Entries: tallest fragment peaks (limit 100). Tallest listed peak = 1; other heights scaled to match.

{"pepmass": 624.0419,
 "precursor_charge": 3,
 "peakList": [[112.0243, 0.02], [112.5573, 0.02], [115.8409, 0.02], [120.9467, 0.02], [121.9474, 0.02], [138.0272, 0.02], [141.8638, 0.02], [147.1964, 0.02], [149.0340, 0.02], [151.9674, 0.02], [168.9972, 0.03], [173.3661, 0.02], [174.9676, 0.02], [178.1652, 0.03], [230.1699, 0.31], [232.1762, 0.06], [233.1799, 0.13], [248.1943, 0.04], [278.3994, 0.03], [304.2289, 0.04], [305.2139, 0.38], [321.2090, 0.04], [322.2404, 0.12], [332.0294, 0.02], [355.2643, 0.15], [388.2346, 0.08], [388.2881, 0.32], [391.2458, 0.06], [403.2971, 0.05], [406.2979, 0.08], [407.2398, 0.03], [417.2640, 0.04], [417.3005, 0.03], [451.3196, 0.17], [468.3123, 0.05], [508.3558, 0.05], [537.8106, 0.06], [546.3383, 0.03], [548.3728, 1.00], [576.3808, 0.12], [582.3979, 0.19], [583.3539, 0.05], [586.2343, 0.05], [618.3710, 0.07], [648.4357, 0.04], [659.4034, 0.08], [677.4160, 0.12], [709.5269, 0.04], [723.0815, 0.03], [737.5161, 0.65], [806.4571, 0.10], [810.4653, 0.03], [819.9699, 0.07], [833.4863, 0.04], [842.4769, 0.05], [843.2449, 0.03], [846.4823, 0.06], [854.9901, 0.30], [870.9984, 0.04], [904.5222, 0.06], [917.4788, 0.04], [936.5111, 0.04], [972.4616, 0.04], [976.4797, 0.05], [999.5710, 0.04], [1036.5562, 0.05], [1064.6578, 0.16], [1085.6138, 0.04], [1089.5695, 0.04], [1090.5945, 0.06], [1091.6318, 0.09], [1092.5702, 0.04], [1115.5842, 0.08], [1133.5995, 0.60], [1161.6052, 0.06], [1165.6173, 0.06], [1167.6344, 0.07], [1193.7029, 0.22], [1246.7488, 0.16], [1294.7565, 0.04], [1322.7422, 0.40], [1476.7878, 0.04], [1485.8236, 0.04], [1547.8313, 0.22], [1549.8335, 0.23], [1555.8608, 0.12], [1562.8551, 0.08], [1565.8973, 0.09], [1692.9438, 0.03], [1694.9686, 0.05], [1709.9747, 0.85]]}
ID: (+304.21)-K(+304.21)PTEEQ(+0.98)PK(+304.21)
Reliability: 0.99
Theoretical neutral mass: 1869.1029 Da
Bond coverage: 7 of 7
Source protein: Triadin (Trdn, E9Q9K5)
Location: 380-387
Organism: Mus musculus
Residues the ladder does not order: none
Fragment ions:
- 548.3728: y2+
- 737.5161: b1+
- 1133.5995: y7+
- 1322.7422: b6+
- 305.2139: cleaved tag
- 1193.7029: b5+
- 451.3196: y1+
- 1064.6578: b4+
- 677.4160: y3+
- 806.4571: y4+
- 659.4034: y3-H2O+
- 1115.5842: y7-H2O+
- 618.3710: precursor-NH3+++
- 468.3123: b3++
- 1036.5562: y6+
- 586.2343: internal-PTEEQ(+0.98)
- 709.5269: a1+
- 1294.7565: a6+

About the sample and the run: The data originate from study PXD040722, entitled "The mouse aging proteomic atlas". The sample originates from Mus musculus. The sample: strain: C57BL/6J; genotype: wild type; mixed in run: ages 6, 15, 24 and 30 months. Peptides were generated by digestion with trypsin. Spectrometer: Orbitrap Fusion Lumos.